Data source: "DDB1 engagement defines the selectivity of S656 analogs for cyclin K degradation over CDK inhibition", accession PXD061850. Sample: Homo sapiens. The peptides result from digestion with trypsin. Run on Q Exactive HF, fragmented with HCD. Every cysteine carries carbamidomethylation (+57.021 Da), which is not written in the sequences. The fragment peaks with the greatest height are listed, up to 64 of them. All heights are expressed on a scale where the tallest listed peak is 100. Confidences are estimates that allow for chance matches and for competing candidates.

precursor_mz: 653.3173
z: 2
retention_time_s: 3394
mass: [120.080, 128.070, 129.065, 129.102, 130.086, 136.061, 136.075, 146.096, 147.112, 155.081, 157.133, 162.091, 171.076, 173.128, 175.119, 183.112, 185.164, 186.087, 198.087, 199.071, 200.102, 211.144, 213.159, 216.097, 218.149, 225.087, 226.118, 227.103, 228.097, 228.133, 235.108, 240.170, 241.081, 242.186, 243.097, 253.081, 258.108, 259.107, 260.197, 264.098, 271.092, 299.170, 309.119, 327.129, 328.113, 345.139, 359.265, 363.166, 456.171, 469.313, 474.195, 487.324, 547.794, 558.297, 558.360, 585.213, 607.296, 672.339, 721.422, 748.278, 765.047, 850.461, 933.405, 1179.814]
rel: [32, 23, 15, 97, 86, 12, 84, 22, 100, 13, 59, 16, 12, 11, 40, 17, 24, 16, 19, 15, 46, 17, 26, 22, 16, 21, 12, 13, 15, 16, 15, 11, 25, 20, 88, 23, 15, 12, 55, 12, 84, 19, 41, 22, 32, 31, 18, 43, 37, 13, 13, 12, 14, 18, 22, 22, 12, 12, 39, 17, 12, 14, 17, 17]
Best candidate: [Delta:H(2)C(2)]-EDGQEYAQVIK
Estimated probability: 90%
Modified residues: an acetaldehyde adduct on the N-terminus | Precursor mass error: -3.7 ppm | Cleavages seen: 9 of 10 | Order not shown by the fragments: E1-D2
Peak annotations: 147.112 y1, 129.102 y1-H2O, 243.097 a2, 130.086 y1-NH3, 136.075 immonium Y, 271.092 b2, 260.197 y2, 200.102 internal AQ, 363.166 internal YAQ, 721.422 y6, 456.171 b4, 328.113 b3, 213.159 internal VI, 185.164 internal VI-CO, 253.081 b2-H2O, 128.070 a1, 585.213 b5, 558.360 y5, 242.186 y2-H2O, 299.170 internal AQV, 359.265 y3, 748.278 b6, 186.087 internal GQ, 228.133 internal QV, 235.108 internal YA, 258.108 internal QE, 850.461 y7, 469.313 y4-H2O, 487.324 y4